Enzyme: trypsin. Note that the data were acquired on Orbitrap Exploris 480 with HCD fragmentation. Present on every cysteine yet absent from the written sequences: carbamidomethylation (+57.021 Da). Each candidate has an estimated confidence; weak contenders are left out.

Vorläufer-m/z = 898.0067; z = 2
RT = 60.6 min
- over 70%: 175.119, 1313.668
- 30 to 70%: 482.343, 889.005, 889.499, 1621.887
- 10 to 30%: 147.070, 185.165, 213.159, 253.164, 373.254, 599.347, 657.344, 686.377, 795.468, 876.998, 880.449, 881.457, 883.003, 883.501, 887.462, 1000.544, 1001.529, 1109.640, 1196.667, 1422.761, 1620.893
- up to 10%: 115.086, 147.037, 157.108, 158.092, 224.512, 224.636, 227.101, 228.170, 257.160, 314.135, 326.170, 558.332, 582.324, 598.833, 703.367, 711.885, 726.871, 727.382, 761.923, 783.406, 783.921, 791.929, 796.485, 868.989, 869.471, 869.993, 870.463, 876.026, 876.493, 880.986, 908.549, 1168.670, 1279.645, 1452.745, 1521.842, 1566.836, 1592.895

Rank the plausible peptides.
LVLRPSEISNSPEVVR (0.99)

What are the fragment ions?
175.119 is y1, 373.254 is y3, 599.347 is y5, 686.377 is y6, 887.462 is y8, 1000.544 is y9, 1313.668 is y12, 657.344 is y12 2+, 791.929 is y14 2+, 213.159 is b2, 482.343 is b4, 795.468 is b7, 908.549 is b8, 1109.640 is b10, 1196.667 is b11, 598.833 is b11 2+, 1422.761 is b13, 711.885 is b13 2+, 1521.842 is b14, 1620.893 is b15, 157.108 is y1-H2O, 158.092 is y1-NH3, 257.160 is y2-NH3, 582.324 is y5-NH3, 783.406 is y7-NH3, 1452.745 is y13-NH3, 726.871 is y13-NH3 2+, 703.367 is b13-NH3 2+, 185.165 is a2, 1168.670 is a11, 1592.895 is a15, 889.005 is prec-H2O 2+, 889.499 is prec-NH3 2+, 227.101 is internal-PE, 314.135 is internal-PSE, 326.170 is internal-PEV, 1621.887 is b15 isotope

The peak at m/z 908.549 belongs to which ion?
What appears at m/z 908.549 is b8, namely the first 8 residues (LVLRPSEI), charge 1+.

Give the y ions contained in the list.
y1, y3, y5, y6, y8, y9, y12 and y14.